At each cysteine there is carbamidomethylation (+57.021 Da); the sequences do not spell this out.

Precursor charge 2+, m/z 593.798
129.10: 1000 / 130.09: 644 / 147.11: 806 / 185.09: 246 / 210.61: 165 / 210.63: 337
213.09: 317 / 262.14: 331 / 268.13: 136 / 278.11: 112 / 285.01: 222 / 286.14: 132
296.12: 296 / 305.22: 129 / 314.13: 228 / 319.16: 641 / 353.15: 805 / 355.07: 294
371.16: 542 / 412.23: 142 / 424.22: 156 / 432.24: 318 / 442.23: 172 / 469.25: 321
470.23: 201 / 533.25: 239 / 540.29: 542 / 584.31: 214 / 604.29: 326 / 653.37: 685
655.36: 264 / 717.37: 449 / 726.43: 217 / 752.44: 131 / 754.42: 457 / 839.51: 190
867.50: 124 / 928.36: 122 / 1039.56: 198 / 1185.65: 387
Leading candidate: (+26)-EGTGVIAGGPM(ox)R (90%)
Theoretical neutral mass: 1185.5812 Da; Explained intensity: 44%; From protein: Small ribosomal subunit protein uS5 (rpsE, Q0K636); Location: 107-118; Organism: Cupriavidus necator; Observed mass: 1185.581 Da
Ions assigned:
353.15 → b4-18
653.37 → y7-64
371.16 → b4
540.29 → y6-64
717.37 → y7
604.29 → y6
469.25 → y5-64
213.09 → b2
296.12 → b3-18
185.09 → a2
533.25 → y5
314.13 → b3
470.23 → b5
442.23 → a5
412.23 → y4-64
286.14 → a3
752.44 → y8-64

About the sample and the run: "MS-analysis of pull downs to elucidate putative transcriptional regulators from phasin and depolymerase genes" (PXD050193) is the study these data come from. This one is from Cupriavidus necator H16. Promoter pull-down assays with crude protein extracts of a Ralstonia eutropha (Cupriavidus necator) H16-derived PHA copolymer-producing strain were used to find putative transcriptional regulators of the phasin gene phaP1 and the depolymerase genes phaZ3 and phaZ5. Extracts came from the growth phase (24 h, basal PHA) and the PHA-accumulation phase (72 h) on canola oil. Experimental condition: strain: Re2058/pCB113 (derived from H16); material: promoter pull-down eluate from crude protein extract; medium: mineral salts medium with canola oil and urea; treatment: promoter DNA pull-down. The protein sample was treated with trypsin for digestion. Instrument: Q Exactive HF. Fragment m/z values are singly charged equivalents where a charge could be assigned, and as recorded otherwise.